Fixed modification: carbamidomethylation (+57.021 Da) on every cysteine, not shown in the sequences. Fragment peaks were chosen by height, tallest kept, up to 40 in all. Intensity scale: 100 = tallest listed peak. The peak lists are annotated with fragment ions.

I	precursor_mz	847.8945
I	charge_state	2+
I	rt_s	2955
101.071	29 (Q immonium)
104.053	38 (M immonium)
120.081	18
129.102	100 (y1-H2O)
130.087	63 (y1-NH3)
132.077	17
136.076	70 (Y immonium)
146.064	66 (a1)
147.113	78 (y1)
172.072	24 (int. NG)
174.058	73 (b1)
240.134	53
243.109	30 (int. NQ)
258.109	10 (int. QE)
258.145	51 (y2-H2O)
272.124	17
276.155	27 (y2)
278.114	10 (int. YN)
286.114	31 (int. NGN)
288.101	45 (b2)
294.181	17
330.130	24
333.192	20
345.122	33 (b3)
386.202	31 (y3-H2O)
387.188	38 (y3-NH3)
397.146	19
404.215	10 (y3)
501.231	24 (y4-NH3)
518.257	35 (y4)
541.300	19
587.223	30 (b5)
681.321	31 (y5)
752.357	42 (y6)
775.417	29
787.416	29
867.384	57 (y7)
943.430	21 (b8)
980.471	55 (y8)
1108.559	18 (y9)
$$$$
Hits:
1) [Acetyl]-MNGNQKLDAYNQEK (0.99)
Mods: acetylation on the N-terminus; Theoretical neutral mass: 1693.7730 Da; Matched intensity: 82%; Bond coverage: 12 of 13; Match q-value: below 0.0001; Organism: Mus musculus

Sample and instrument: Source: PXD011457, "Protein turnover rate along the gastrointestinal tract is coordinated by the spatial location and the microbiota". organism=Mus musculus. Sample conditions: fraction: SAX fraction pH 11. Digest: trypsin. Precursors were fragmented using HCD.